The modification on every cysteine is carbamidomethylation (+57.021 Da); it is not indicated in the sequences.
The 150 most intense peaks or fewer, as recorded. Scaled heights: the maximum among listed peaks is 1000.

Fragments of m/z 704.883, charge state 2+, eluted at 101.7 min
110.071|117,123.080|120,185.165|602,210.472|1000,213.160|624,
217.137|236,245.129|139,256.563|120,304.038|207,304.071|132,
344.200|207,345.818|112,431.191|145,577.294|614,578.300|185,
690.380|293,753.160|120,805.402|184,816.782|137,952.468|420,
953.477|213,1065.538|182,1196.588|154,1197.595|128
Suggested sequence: IVMLFDLPGFEK (confidence 99%)
PTMs: none
Chemical formula: C68H105N13O17S
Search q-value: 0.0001
From protein: Heat shock protein HSP21 (HSP21, A0A125YS40)
Position in protein: 96-107
Order not shown by the fragments: I1-V2, P8-K12
Fragment ions: 577.29 = y5, 690.38 = y6, 805.40 = y7, 952.47 = y8, 1065.54 = y9, 1196.59 = y10, 213.16 = b2, 344.20 = b3, 185.17 = a2, 217.14 = int. ML-28, 245.13 = int. ML, 431.19 = int. PGFE, 578.30 = y5 M+1, 953.48 = y8 M+1, 1197.60 = y10 M+1

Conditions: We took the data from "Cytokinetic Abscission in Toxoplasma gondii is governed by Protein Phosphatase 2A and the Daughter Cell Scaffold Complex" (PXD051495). The sample analysed here came from Toxoplasma gondii. Protein digestion was performed with trypsin. Instrument: Q Exactive HF.